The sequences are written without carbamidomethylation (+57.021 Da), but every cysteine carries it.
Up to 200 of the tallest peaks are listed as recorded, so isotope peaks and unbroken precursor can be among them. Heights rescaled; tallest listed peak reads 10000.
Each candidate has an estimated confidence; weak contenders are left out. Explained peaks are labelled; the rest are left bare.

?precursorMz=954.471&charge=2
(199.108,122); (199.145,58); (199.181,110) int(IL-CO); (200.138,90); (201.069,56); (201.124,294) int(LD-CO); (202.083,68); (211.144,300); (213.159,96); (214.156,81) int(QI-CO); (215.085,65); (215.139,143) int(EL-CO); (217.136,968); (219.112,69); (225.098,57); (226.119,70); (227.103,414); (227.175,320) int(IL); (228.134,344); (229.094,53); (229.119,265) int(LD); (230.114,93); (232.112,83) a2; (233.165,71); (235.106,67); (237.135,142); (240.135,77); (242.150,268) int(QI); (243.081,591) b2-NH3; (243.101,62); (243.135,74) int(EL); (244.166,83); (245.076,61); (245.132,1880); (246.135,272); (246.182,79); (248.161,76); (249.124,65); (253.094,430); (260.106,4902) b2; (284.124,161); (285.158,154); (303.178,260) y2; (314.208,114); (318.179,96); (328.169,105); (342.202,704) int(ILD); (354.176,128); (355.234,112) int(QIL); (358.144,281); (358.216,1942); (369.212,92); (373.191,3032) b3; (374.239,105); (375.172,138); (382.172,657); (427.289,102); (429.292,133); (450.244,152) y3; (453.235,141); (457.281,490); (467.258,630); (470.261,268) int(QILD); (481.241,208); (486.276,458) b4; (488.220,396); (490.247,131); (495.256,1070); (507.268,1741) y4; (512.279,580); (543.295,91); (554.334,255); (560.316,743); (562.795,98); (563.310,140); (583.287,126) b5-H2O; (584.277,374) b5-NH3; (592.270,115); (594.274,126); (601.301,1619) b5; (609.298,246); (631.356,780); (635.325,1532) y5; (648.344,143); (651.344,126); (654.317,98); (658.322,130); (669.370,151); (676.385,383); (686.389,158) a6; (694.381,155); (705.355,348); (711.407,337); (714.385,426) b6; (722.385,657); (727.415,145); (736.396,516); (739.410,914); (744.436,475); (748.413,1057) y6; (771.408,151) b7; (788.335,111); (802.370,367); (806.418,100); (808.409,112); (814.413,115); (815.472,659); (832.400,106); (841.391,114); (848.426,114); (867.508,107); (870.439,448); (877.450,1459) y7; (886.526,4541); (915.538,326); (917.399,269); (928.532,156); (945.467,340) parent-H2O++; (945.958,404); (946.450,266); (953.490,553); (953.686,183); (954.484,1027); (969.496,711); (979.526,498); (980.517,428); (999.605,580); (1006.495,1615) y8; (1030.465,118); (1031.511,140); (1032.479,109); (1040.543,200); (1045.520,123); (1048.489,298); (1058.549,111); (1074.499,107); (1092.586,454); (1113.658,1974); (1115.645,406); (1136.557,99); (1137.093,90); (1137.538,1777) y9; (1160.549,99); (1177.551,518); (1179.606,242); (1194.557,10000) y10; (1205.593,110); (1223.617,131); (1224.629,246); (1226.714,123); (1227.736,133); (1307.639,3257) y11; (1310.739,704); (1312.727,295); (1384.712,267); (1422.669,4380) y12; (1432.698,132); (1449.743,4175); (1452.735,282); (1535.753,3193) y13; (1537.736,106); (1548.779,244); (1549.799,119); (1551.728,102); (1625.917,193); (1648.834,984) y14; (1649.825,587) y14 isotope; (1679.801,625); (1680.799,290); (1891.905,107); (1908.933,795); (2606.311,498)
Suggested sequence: MQILDIGMEELQGFQR (secure, 99%)
Mods: none
Cleavages seen: 13 of 15
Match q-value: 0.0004
From protein: Uncharacterized protein (NEMVEDRAFT_v1g10193, A7SSX1)
Residues: 424-439
Protein's organism: Nematostella vectensis

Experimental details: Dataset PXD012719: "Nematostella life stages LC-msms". Sample origin: Nematostella vectensis. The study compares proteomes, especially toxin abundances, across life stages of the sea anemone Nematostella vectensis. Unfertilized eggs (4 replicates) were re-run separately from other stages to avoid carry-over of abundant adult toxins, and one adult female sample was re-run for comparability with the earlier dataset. Enzymatic digestion was performed using trypsin. Mass spectrometer used: Q Exactive. Note that fragments of known charge are reported as if singly charged.